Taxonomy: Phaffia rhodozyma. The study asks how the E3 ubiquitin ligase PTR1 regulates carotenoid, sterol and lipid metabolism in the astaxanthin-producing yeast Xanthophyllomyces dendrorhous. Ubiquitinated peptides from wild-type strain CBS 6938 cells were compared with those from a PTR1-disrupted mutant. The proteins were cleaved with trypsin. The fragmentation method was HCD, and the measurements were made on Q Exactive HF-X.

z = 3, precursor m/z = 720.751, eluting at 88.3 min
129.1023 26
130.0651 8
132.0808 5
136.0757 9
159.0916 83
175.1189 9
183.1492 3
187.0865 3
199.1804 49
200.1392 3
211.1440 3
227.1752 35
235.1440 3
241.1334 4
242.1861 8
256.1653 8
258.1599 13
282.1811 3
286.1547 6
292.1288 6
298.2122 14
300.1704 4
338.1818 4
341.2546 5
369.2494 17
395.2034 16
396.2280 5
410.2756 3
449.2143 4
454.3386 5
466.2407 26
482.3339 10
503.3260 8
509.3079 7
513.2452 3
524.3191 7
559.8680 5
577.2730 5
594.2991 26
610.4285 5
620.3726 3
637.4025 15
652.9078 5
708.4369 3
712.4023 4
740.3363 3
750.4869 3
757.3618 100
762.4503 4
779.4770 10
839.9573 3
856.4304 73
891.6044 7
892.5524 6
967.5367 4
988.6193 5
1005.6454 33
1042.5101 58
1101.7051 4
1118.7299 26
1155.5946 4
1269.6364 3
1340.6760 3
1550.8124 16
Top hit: LLAALKPIANIWVYQAGYR (0.99)
PTMs: none
Elemental formula: C104H162N26O24
Calculated monoisotopic mass: 2159.2255 Da
Explained intensity: 87%
Bonds covered: 16 of 18
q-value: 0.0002
Protein's organism: Phaffia rhodozyma
Precursor neutral mass: 2159.231 Da
Stretches of unproven order: P7-I8
Identified fragments:
- imm. Y, 136.0757
- imm. W, 159.0916
- y1, 175.1189
- int(PI-CO), 183.1492
- a2, 199.1804
- int(PI), 211.1440
- b2, 227.1752
- int(LK), 242.1861
- int(LAA), 256.1653
- int(WV-CO), 258.1599
- int(PIA), 282.1811
- int(WV), 286.1547
- int(YQ), 292.1288
- b3, 298.2122
- int(IW), 300.1704
- y2, 338.1818
- a4, 341.2546
- b4, 369.2494
- y3, 395.2034
- int(ALKP), 410.2756
- y4-NH3, 449.2143
- a5, 454.3386
- y4, 466.2407
- b5, 482.3339
- b10++, 503.3260
- int(PIANI), 509.3079
- y8-NH3++, 513.2452
- b11++, 559.8680
- y5-NH3, 577.2730
- y5, 594.2991
- b6, 610.4285
- b12++, 652.9078
- y6-NH3, 740.3363
- y6, 757.3618
- y14++, 839.9573
- y7, 856.4304
- b9, 891.6044
- y17++, 967.5367
- b10-NH3, 988.6193
- b10, 1005.6454
- y8, 1042.5101
- b11-NH3, 1101.7051
- b11, 1118.7299
- y9, 1155.5946
- y10, 1269.6364
- y11, 1340.6760
- y13, 1550.8124